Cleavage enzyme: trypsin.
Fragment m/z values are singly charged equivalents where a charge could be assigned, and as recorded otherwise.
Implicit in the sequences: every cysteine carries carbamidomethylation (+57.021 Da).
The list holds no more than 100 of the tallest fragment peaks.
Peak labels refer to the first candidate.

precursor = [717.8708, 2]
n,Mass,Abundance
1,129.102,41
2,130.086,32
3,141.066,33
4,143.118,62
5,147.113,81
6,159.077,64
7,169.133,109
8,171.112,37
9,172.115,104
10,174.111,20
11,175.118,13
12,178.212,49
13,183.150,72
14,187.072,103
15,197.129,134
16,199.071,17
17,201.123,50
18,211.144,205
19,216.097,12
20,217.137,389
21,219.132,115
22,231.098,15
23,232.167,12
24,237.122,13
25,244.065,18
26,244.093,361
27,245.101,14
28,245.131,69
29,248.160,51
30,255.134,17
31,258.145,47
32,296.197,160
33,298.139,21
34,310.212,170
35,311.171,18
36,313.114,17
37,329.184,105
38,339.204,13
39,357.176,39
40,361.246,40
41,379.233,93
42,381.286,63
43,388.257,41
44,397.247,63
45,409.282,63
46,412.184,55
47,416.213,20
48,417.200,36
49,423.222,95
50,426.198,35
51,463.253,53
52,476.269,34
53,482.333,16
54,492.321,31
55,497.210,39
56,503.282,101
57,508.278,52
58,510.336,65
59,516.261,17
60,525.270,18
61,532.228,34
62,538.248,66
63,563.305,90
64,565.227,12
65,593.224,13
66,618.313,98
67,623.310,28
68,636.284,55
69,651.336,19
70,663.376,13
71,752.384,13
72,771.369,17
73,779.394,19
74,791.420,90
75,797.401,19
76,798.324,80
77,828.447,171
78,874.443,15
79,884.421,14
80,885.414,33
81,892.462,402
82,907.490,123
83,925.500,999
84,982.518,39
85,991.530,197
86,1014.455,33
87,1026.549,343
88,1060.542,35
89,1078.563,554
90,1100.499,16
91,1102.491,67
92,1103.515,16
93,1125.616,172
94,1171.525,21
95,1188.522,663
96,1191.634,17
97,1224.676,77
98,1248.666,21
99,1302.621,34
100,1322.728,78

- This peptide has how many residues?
  Number of residues: 14.

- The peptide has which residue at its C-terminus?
  Lysine, written K.

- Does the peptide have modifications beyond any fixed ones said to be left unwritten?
  Yes. Reportable: deamidation on N1.

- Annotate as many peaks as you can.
  147.113: y1+ | 248.160: y2+ | 361.246: y3+ | 476.269: y4+ | 563.305: y5+ | 791.420: y7+ | 892.462: y8+ | 991.530: y9+ | 1078.563: y10+ | 1191.634: y11+ | 1248.666: y12+ | 187.072: b2+ | 244.093: b3+ | 357.176: b4+ | 129.102: y1-H2O+ | 130.086: y1-NH3+ | 874.443: y8-H2O+ | 1060.542: y10-H2O+ | 426.198: b5-H2O+ | 525.270: b6-H2O+ | 159.077: a2+ | 216.097: a3+ | 329.184: a4+ | 258.145: int(GLS) | 417.200: int(SVTE)

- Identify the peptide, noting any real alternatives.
  - N(deam)AGLSVTEVSDITK	98%